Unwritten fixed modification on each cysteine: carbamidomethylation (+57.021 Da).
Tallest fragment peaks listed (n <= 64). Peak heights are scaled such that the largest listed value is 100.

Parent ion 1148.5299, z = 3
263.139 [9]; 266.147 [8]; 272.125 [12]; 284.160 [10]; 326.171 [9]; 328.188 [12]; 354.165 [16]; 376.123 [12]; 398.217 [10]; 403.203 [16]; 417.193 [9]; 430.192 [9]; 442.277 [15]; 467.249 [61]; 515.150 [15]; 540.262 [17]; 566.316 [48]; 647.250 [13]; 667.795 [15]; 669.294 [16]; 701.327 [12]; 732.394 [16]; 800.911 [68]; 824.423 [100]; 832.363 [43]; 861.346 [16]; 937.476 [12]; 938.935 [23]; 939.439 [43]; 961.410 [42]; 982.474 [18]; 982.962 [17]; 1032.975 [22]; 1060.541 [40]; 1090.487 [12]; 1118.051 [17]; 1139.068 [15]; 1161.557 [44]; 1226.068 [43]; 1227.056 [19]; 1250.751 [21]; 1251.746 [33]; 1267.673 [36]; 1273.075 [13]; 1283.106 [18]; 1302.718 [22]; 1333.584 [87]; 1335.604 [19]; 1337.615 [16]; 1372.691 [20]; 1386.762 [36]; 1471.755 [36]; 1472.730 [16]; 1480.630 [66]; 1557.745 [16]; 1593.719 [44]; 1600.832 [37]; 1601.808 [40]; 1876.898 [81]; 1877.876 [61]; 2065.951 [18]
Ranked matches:
- ESISSCNTIESGITSPSVLFWWEYEHNNR isolated at M+1 (probable, 90%)
Modified residues: only the fixed ones | Cleavages seen: 15 of 28 | Protein match: General transcription factor 3C polypeptide 4 (GTF3C4, Q9UKN8) | Position in protein: 298-326 | Taxon: Homo sapiens | Residues whose order the peaks leave open: E1-S4, S5-I9, G12-I13, P16-V18, N27-R29
Fragment assignments:
263.139 [9] = ?; 266.147 [8] = int(PSV-H2O); 272.125 [12] = int(SPS); 284.160 [10] = int(PSV); 326.171 [9] = ?; 328.188 [12] = ?; 354.165 [16] = ?; 376.123 [12] = ?; 398.217 [10] = ?; 403.203 [16] = y3; 417.193 [9] = b4; 430.192 [9] = ?; 442.277 [15] = ?; 467.249 [61] = ?; 515.150 [15] = ?; 540.262 [17] = y4; 566.316 [48] = ?; 647.250 [13] = ?; 667.795 [15] = ?; 669.294 [16] = y5; 701.327 [12] = ?; 732.394 [16] = ?; 800.911 [68] = ?; 824.423 [100] = ?; 832.363 [43] = y6; 861.346 [16] = b8-H2O; 937.476 [12] = ?; 938.935 [23] = y14++; 939.439 [43] = y14++ 13C; 961.410 [42] = y7; 982.474 [18] = y15++; 982.962 [17] = ?; 1032.975 [22] = y16++; 1060.541 [40] = ?; 1090.487 [12] = ?; 1118.051 [17] = y18++; 1139.068 [15] = ?; 1161.557 [44] = y19++; 1226.068 [43] = y20++; 1227.056 [19] = ?; 1250.751 [21] = ?; 1251.746 [33] = ?; 1267.673 [36] = ?; 1273.075 [13] = ?; 1283.106 [18] = ?; 1302.718 [22] = ?; 1333.584 [87] = y9; 1335.604 [19] = ?; 1337.615 [16] = ?; 1372.691 [20] = ?; 1386.762 [36] = ?; 1471.755 [36] = ?; 1472.730 [16] = ?; 1480.630 [66] = y10; 1557.745 [16] = ?; 1593.719 [44] = y11; 1600.832 [37] = ?; 1601.808 [40] = ?; 1876.898 [81] = y14; 1877.876 [61] = ?; 2065.951 [18] = ?

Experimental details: Organism of origin: Homo sapiens. Conditions of this sample: run type: fraction series; strain: MHCC97H; material: cells; health: hepatocellular carcinoma; method: Q Exactive, data-dependent LC-MS/MS; fraction: fraction 12. Fragmented using HCD.